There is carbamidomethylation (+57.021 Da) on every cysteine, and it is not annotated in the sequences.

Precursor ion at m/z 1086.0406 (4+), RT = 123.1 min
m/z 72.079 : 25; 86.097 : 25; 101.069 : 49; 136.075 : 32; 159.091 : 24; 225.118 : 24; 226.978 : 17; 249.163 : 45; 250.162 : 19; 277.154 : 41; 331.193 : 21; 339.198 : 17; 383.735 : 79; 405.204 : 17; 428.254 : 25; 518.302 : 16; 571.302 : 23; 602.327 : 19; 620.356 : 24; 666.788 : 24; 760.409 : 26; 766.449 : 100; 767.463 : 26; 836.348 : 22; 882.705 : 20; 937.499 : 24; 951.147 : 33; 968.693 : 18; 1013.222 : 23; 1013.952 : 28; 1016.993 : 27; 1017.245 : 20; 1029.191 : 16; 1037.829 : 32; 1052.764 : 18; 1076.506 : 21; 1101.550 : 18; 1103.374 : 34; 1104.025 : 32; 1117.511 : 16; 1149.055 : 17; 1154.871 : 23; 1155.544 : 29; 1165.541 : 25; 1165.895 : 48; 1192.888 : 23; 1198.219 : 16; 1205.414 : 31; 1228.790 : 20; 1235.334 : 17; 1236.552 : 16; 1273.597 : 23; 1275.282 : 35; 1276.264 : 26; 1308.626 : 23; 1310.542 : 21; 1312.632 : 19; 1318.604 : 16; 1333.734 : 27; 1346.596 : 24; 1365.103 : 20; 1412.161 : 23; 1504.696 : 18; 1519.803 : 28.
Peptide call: LYIQTLDPADEDKFDFDILDTTTIWPEDLIPLQPVGR plus a potassium ion in place of a proton (+37.956 Da), site not determined, probability 0.40 or other, probability 0.60
Annotated peaks:
m/z 72.079 : 25 = imm. V; 86.097 : 25 = imm. L/I; 101.069 : 49 = imm. Q; 136.075 : 32 = imm. Y; 159.091 : 24 = imm. W; 225.118 : 24 = none; 226.978 : 17 = none; 249.163 : 45 = a(2); 250.162 : 19 = none; 277.154 : 41 = b(2); 331.193 : 21 = none; 339.198 : 17 = internal-PLQ; 383.735 : 79 = y(7)²⁺; 405.204 : 17 = none; 428.254 : 25 = y(4); 518.302 : 16 = b(4); 571.302 : 23 = none; 602.327 : 19 = b(5)-NH3; 620.356 : 24 = none; 666.788 : 24 = none; 760.409 : 26 = y(13)²⁺; 766.449 : 100 = y(7); 767.463 : 26 = none; 836.348 : 22 = none; 882.705 : 20 = none; 937.499 : 24 = none; 951.147 : 33 = none; 968.693 : 18 = none; 1013.222 : 23 = none; 1013.952 : 28 = b(17)²⁺; 1016.993 : 27 = y(35)⁴⁺; 1017.245 : 20 = y(35)⁴⁺ M+1; 1029.191 : 16 = none; 1037.829 : 32 = none; 1052.764 : 18 = none; 1076.506 : 21 = none; 1101.550 : 18 = y(19)²⁺; 1103.374 : 34 = none; 1104.025 : 32 = none; 1117.511 : 16 = none; 1149.055 : 17 = none; 1154.871 : 23 = none; 1155.544 : 29 = none; 1165.541 : 25 = y(30)³⁺; 1165.895 : 48 = none; 1192.888 : 23 = none; 1198.219 : 16 = none; 1205.414 : 31 = none; 1228.790 : 20 = none; 1235.334 : 17 = none; 1236.552 : 16 = none; 1273.597 : 23 = none; 1275.282 : 35 = y(33)³⁺; 1276.264 : 26 = none; 1308.626 : 23 = none; 1310.542 : 21 = none; 1312.632 : 19 = none; 1318.604 : 16 = none; 1333.734 : 27 = y(12); 1346.596 : 24 = b(23)-NH3²⁺; 1365.103 : 20 = none; 1412.161 : 23 = none; 1504.696 : 18 = b(25)²⁺; 1519.803 : 28 = y(13).

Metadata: Organism(s): Morus alba. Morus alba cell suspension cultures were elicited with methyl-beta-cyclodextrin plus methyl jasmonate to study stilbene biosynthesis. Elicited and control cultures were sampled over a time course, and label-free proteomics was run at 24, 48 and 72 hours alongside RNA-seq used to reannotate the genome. Sample conditions: material: suspension culture cells; extract: total protein, phenol extraction, tryptic digest; time: 72 h. Digestion: trypsin. Acquired on 6550 iFunnel Q-TOF LC/MS with CID.